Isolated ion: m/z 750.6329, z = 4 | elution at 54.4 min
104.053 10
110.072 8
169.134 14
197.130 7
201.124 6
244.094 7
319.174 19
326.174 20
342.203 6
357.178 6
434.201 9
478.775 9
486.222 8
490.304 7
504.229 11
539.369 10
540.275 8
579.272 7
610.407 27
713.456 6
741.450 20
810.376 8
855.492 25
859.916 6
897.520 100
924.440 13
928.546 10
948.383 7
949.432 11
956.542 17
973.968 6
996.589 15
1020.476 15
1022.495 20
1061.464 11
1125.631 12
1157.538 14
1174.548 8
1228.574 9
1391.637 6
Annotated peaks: 319.174 is y3, 434.201 is y4, 949.432 is y9, 1020.476 is y10, 1157.538 is y11, 579.272 is y11^2+, 1228.574 is y12, 1391.637 is y13, 810.376 is y15^2+, 859.916 is y16^2+, 924.440 is y17^2+, 973.968 is y18^2+, 1022.495 is y19^2+, 539.369 is b5, 610.407 is b6, 741.450 is b7, 855.492 is b8, 956.542 is b9, 478.775 is b9^2+, 713.456 is a7, 928.546 is a9, 169.134 is int. PV-CO, 197.130 is int. PV, 326.174 is int. PVE, 104.053 is M immonium, 110.072 is H immonium
Assignment: RLGVIAMNTPVEVDIYAHANSTNVN[Deamidated]GSR, probability 0.98
Elemental formula: C127H207N39O43S
Matched intensity: 61%
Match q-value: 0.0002
Source protein: Acetyl-CoA hydrolase (ACH1, P32316)
Residues: 362-389
Observed mass: 2998.502 Da
Residues the ladder does not order: R1-I5, D14-I15, N20-V24, G26-R28

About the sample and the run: The sample is from Saccharomyces cerevisiae. Experimental condition: material: mitochondria; genotype: fmp40 deletion; method: Orbitrap Exploris 480, DDA positive mode. Cleaved with trypsin. Fragmentation was done with HCD.